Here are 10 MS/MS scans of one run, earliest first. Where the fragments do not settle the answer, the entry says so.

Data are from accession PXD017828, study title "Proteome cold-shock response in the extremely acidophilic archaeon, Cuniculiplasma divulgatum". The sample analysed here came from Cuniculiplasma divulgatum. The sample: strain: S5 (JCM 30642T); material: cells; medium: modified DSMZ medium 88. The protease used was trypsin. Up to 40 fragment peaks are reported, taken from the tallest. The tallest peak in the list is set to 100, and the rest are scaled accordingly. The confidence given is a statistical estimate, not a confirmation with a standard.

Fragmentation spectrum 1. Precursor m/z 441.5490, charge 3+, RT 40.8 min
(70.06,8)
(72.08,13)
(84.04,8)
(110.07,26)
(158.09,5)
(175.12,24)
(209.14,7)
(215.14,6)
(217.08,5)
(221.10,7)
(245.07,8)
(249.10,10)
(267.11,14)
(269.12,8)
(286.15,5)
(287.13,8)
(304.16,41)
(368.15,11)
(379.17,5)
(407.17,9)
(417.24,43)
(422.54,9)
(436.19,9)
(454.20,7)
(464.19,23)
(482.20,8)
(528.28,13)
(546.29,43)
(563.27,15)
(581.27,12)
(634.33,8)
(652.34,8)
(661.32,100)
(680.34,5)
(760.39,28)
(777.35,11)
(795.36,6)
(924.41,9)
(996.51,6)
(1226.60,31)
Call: GGT(-h2o)EHVVDEIER 0.75 / GGTE(-h2o)HVVDEIER 0.10
Annotation, taking the likeliest candidate: 175.12 -> y1 | 304.16 -> y2 | 417.24 -> y3 | 546.29 -> y4 | 661.32 -> y5 | 760.39 -> y6 | 996.51 -> y8 | 563.27 -> y9++ | 422.54 -> y11+++ | 464.19 -> b5 | 777.35 -> b8 | 286.15 -> y2-H2O | 287.13 -> y2-NH3 | 528.28 -> y4-H2O | 436.19 -> a5 | 217.08 -> int DE-CO | 245.07 -> int DE | 249.10 -> int EH-H2O | 267.11 -> int EH | 407.17 -> int GT(-h2o)EH

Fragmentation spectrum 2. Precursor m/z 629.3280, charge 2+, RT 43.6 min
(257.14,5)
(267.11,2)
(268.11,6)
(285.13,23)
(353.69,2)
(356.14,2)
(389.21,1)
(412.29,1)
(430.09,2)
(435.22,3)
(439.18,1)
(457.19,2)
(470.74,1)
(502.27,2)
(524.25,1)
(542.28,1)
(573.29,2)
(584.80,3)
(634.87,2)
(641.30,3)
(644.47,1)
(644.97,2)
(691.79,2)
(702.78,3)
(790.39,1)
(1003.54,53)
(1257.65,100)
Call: HEEKPIYLASA 0.55
Annotation: 267.11 -> b2 | 524.25 -> b4 | 584.80 -> b10++ | 1257.65 -> prec

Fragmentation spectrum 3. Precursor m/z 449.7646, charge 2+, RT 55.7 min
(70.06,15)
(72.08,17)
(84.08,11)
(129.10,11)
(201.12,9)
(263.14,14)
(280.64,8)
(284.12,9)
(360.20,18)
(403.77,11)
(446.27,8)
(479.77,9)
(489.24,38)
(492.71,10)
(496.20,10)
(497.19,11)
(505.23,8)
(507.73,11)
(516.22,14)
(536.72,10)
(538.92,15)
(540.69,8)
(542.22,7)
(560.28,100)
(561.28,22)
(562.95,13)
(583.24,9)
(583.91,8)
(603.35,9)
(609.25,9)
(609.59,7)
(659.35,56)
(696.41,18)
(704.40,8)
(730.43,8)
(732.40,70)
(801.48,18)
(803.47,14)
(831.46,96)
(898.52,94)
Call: PADLLIEK 0.55
Annotation: 730.43 -> y6 | 801.48 -> y7 | 284.12 -> b3 | 898.52 -> prec

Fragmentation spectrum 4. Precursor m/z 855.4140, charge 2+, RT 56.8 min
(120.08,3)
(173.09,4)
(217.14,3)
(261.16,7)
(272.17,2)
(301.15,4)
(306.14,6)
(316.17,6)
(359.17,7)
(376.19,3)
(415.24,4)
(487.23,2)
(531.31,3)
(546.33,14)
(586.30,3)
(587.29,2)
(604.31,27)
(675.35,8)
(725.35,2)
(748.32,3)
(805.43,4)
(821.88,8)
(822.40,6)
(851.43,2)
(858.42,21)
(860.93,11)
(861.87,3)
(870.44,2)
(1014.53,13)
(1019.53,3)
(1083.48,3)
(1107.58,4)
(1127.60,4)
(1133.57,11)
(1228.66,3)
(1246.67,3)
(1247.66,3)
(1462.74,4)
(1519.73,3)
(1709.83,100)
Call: none found

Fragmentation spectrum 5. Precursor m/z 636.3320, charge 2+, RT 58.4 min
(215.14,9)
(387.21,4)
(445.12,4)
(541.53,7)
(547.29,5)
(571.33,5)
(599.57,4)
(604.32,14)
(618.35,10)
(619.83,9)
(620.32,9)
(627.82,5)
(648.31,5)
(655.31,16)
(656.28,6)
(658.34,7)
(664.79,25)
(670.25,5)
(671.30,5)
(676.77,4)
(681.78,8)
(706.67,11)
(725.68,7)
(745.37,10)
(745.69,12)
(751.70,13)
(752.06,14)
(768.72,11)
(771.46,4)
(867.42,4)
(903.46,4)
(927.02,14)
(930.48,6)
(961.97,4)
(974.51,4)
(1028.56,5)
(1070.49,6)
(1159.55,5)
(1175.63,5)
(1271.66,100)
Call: PGGGAVESELSLR 0.55
Annotation: 655.31 -> b8 | 627.82 -> prec-NH3++ | 1271.66 -> prec

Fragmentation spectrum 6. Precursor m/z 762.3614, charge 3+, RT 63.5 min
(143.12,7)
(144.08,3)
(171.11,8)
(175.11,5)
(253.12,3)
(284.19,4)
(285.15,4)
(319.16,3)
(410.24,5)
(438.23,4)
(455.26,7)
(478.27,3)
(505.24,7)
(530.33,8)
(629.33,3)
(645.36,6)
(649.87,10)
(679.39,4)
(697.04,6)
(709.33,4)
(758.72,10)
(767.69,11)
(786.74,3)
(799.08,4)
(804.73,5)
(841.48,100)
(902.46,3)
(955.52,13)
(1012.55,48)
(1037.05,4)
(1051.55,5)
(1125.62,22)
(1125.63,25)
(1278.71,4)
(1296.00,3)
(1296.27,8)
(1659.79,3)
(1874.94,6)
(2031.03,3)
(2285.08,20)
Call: LAAEMLASTTGEQDQLVWDGK + a sodium ion in place of a proton (+21.982 Da) (site open) 0.40
Annotation: 319.16 -> y3 | 505.24 -> y4 | 629.33 -> b6 | 2285.08 -> prec

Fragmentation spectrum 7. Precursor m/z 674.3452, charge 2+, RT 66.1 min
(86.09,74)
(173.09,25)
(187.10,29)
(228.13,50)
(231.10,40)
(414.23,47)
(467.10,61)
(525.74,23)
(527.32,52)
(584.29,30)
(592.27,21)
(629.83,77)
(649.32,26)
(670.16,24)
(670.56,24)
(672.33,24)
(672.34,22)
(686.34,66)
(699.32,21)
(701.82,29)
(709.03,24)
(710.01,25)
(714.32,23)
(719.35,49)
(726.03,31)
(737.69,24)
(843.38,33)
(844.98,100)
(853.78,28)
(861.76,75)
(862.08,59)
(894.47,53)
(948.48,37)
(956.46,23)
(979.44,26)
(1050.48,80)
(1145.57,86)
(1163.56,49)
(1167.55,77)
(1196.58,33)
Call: SVVQISSEISDLA 0.55
Annotation: 187.10 -> b2 | 414.23 -> b4 | 527.32 -> b5 | 1145.57 -> b11

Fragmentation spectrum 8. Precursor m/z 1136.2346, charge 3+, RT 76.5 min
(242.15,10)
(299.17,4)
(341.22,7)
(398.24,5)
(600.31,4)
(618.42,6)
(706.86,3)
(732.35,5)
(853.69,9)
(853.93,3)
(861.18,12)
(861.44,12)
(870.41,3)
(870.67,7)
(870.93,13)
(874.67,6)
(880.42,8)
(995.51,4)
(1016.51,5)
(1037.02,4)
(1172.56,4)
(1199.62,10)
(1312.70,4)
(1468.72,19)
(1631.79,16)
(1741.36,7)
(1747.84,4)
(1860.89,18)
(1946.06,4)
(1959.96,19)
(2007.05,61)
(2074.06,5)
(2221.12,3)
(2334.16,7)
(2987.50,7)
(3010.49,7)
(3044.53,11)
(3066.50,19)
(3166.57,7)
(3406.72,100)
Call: no peptide assigned

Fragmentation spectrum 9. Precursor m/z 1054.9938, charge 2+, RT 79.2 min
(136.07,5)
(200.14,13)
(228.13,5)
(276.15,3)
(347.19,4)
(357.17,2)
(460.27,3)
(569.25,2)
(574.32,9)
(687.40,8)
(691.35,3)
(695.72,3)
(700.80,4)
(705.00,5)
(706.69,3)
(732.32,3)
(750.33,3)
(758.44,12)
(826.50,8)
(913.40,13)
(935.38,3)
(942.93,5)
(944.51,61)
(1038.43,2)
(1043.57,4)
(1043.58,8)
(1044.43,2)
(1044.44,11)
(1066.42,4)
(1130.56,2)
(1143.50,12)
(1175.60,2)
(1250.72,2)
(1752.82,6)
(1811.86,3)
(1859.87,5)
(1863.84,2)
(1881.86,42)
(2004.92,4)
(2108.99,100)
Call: NIEETYYMVGEALNLAEK, carrying a sodium ion in place of a proton (+21.982 Da) at an undetermined site 0.90
Annotation: 276.15 -> y2 | 347.19 -> y3 | 460.27 -> y4 | 574.32 -> y5 | 687.40 -> y6 | 758.44 -> y7 | 1752.82 -> y15 | 1881.86 -> y16 | 228.13 -> b2 | 357.17 -> b3 | 750.33 -> b6 | 913.40 -> b7 | 1044.44 -> b8 | 1143.50 -> b9 | 1863.84 -> y16-H2O | 569.25 -> b5-H2O | 732.32 -> b6-H2O | 200.14 -> a2 | 2108.99 -> prec | 136.07 -> imm. Y

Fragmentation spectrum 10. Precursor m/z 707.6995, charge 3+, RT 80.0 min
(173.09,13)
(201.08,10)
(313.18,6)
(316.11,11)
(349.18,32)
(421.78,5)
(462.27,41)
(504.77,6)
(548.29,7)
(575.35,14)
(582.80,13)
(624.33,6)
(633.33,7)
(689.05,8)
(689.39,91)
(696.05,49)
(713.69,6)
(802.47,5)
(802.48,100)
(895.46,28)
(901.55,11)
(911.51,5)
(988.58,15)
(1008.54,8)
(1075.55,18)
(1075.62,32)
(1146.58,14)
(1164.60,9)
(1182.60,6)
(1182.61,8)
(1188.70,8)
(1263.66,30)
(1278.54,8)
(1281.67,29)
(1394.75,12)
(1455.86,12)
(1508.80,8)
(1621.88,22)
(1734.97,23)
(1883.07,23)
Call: no peptide assigned